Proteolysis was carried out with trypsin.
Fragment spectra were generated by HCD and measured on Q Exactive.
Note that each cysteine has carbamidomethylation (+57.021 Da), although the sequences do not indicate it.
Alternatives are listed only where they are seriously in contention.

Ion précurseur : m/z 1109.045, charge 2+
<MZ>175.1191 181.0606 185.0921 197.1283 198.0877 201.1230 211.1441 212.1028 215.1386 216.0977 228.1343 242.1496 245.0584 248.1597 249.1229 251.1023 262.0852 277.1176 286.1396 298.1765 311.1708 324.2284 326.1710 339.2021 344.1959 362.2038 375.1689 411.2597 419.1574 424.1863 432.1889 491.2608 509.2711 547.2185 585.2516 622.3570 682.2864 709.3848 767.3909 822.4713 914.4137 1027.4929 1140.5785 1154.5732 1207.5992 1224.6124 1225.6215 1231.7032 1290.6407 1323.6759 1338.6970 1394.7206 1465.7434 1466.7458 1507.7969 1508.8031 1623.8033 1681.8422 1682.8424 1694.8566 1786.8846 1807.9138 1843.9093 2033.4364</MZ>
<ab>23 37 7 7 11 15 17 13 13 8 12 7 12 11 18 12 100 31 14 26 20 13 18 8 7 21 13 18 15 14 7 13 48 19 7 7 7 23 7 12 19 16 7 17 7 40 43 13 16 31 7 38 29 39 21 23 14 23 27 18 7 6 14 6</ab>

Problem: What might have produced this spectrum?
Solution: NM(ox)LGDYLAVATDDLSIFNTK
Confidence in the match: firm, 99%

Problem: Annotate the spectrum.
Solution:
ion	m/z
b2-CH4SO	198.0877
internal AVA	242.1496
b2-NH3	245.0584
y2	248.1597
b2	262.0852
internal LGD	286.1396
b3-CH4SO	311.1708
y3-H2O	344.1959
y3	362.2038
b3	375.1689
b4	432.1889
y4-H2O	491.2608
y4	509.2711
b5	547.2185
y5	622.3570
y6	709.3848
y7	822.4713
y11	1224.6124
y11 M+1	1225.6215
y12	1323.6759
y13	1394.7206
y14	1507.7969
y14 M+1	1508.8031

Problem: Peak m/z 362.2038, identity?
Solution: The peak at m/z 362.2038 belongs to y3, i.e. the last 3 residues (NTK), charge 1+.

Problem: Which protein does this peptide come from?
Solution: Type I phosphodiesterase/nucleotide pyrophosphatase (Cthe_1517, A3DFL6, Acetivibrio thermocellus), residues 322 to 341.

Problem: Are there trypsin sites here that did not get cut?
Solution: No, none.

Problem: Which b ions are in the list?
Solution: b2, b3, b4 and b5.